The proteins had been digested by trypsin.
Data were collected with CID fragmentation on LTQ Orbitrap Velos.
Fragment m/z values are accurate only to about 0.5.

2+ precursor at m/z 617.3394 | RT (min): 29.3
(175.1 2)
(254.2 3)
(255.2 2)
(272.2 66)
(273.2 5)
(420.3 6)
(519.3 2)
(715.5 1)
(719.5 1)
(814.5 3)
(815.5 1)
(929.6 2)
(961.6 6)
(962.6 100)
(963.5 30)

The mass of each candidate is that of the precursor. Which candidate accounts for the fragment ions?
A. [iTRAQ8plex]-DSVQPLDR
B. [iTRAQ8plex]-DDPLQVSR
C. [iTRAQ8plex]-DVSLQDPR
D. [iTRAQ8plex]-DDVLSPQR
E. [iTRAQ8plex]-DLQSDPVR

Which one? C, [iTRAQ8plex]-DVSLQDPR. The matched b and y ions number 3 for A, 3 for B, 8 for C, 3 for D and 3 for E.

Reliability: confident
Peak identities: {"y1": 175.1, "y2-H2O": 254.2, "y2": 272.2, "b1": 420.3, "b2": 519.3, "y6": 715.5, "b4": 719.5, "y7": 814.5, "y7 13C": 815.5, "b6": 962.6, "b6 13C": 963.5}